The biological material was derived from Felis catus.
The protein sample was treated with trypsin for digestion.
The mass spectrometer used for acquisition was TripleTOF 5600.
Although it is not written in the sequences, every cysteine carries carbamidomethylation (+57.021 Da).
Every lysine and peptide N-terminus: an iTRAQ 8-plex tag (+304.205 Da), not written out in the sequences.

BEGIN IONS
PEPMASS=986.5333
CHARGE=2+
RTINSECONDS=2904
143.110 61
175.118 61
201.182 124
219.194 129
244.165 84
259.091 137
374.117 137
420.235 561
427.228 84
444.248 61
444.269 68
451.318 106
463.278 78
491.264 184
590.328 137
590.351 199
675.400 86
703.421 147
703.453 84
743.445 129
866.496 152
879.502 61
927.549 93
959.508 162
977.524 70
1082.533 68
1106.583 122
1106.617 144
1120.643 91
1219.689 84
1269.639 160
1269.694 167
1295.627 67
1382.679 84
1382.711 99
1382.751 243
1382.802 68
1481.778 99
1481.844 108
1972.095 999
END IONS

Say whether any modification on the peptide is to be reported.
No.

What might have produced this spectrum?
1) DAVLYFSESLVPTAR	high, 99%

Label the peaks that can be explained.
y1 at 175.118; b1 at 420.235; y4-NH3 at 427.228; y4 at 444.248; a2 at 463.278; b2 at 491.264; b3 at 590.351; b4 at 703.421; y7 at 743.445; b5 at 866.496; y9 at 959.508; parent-H2O++ at 977.524; y10 at 1106.583; y11 at 1269.639; y12 at 1382.751; y13 at 1481.778

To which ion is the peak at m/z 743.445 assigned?
Identity of m/z 743.445: y7 - the last 7 residues (SLVPTAR), charge 1+.